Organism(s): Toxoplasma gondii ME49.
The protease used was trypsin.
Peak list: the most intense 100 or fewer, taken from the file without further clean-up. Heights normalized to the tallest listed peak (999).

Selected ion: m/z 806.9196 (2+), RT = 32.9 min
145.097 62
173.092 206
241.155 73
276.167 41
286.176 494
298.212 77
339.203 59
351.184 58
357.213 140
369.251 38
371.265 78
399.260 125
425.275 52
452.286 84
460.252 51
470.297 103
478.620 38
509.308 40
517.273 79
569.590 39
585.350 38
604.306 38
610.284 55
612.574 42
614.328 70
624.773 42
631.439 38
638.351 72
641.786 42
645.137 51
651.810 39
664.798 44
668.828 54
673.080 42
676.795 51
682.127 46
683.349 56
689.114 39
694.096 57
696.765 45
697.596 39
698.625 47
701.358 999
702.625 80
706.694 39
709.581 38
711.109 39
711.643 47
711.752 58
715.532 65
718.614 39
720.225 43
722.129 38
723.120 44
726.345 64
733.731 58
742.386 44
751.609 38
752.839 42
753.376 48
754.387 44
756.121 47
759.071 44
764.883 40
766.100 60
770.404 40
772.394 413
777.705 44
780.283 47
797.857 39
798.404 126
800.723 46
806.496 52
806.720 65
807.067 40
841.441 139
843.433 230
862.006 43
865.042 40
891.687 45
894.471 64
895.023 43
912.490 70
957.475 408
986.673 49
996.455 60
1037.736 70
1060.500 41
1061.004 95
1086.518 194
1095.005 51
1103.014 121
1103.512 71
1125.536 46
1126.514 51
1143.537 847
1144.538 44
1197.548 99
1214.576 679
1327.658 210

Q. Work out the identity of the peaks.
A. 276.167 y2 | 460.252 y4 | 517.273 y5 | 604.306 y6 | 701.358 y7 | 772.394 y8 | 843.433 y9 | 957.475 y10 | 1086.518 y11 | 1143.537 y12 | 1214.576 y13 | 1327.658 y14 | 173.092 b2 | 286.176 b3 | 399.260 b4 | 470.297 b5 | 770.404 b8 | 841.441 b9 | 683.349 y7-H2O | 1125.536 y12-H2O | 1126.514 y12-NH3 | 1197.548 y13-NH3 | 452.286 b5-H2O | 509.308 b6-H2O | 638.351 b7-H2O | 753.376 b8-NH3 | 894.471 b10-H2O | 145.097 a2 | 371.265 a4 | 798.404 precursor-NH3++ | 298.212 int. ALL | 369.251 int. ALLA | 1144.538 y12 isotope

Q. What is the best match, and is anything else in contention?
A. {"TALLAGENAAPSGPSTR": "99%"}

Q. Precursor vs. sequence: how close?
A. The calculated m/z is 806.9181, so the error is +1.9 ppm.